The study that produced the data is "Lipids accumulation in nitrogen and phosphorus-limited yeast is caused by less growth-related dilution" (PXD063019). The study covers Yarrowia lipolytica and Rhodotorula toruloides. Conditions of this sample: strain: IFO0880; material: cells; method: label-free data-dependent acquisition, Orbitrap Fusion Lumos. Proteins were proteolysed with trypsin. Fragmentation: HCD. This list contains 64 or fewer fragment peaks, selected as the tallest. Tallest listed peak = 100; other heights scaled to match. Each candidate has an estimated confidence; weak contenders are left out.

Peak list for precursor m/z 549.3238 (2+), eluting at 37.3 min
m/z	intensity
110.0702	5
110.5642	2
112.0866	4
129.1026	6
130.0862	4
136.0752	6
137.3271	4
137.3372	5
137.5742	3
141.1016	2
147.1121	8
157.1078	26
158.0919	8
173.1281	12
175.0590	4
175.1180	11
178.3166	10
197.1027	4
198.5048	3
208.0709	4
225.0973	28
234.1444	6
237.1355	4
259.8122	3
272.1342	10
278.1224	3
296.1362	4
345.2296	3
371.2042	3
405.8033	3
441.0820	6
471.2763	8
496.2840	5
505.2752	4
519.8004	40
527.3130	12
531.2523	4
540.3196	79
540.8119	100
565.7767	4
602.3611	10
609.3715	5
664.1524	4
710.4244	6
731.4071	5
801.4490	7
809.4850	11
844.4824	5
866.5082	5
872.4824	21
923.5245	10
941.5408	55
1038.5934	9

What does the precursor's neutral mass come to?
Using (m/z − 1.00728) × 2, the mass is 1096.633 Da.

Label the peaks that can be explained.
y1 at 175.1180 | y6 at 602.3611 | y7 at 731.4071 | y8 at 844.4824 | y9 at 941.5408 | y9++ at 471.2763 | b4 at 496.2840 | b5 at 609.3715 | b6 at 710.4244 | b7 at 809.4850 | b8 at 866.5082 | b9 at 923.5245 | y1-H2O at 157.1078 | y1-NH3 at 158.0919 | y3-NH3 at 272.1342 | y4-NH3 at 371.2042 | b2-NH3 at 237.1355 | prec-H2O++ at 540.3196 | prec-NH3++ at 540.8119 | immonium R-NH3 at 112.0866

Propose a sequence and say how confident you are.
#1 RPLEITVGGR | 99%

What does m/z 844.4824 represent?
The peak at m/z 844.4824 is assigned to y8, which represents the last 8 residues (LEITVGGR), charge 1+.

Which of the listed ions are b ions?
b4, b5, b6, b7, b8 and b9.

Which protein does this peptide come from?
BY PROTMAP: gi|342319919|gb|EGU11864.1| Pre-mRNA-processing ATP-dependent RNA helicase PRP5 [Rhodotorula glutinis ATCC 204091] (FGENESH: predicted gene_2.226, A0A0K3CDE0, Rhodotorula toruloides), residues 779 to 788; number of other genes with the same peptide: 3.